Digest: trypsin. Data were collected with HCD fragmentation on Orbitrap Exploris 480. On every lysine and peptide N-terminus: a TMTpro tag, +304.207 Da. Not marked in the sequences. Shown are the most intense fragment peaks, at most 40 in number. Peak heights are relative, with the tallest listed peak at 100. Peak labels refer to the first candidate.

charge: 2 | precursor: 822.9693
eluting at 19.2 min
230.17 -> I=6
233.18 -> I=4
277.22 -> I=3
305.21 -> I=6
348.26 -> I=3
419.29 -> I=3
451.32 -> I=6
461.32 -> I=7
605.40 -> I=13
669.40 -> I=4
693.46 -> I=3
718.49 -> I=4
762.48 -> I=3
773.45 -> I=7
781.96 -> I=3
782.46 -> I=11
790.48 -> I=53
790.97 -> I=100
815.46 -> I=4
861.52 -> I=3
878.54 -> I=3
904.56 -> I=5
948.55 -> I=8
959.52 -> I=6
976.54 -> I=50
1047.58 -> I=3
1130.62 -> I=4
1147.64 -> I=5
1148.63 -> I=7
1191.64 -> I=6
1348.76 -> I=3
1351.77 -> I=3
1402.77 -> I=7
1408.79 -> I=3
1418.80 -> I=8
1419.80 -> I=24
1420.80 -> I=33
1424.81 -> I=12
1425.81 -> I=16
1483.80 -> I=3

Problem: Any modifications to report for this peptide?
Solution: Yes, list oxidation on M8.

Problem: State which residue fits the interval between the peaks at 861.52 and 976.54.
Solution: The interval measures 115.02 and matches aspartate (D), residue mass 115.03.

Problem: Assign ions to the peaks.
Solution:
y1	451.32
y3	669.40
b1	461.32
b4	790.48
b5	861.52
b6	976.54
b7	1047.58
y3-CH4SO	605.40
b4-NH3	773.45
b6-NH3	959.52
b8-CH4SO	1130.62
a4	762.48
a6	948.55
p-CH4SO++	790.97
tag ion	305.21

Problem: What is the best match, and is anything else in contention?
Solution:
1. RLTDADAM[Oxidation]K [99%]

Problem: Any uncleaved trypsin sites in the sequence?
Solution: Yes, 1; the enzyme did not cut after R1.

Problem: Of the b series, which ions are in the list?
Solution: b1, b4, b5, b6 and b7.

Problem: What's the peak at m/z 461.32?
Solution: m/z 461.32: b1, the first residue (R), charge 1+.